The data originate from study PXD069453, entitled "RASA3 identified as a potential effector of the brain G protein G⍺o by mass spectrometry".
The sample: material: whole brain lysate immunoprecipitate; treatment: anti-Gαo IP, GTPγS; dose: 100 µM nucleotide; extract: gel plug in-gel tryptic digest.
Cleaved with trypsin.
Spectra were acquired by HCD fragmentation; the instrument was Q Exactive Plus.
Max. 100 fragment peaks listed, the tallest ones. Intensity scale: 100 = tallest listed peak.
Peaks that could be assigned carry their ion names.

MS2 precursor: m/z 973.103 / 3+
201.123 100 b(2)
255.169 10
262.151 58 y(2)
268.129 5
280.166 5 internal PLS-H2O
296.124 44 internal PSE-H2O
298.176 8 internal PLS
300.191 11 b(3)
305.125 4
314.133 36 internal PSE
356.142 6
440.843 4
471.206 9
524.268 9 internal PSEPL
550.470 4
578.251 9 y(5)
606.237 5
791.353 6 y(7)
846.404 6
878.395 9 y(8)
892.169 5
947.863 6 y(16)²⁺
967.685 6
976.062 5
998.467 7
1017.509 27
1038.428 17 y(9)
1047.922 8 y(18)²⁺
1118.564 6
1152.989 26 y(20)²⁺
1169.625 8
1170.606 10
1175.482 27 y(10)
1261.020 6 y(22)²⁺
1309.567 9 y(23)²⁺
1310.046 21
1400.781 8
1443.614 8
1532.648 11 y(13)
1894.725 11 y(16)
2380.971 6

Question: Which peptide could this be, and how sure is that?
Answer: SLVPSEPLSIC[Carbamidomethyl]SDELDHC[Carbamidomethyl]SNVSNDSR
Assignment confidence: 0.99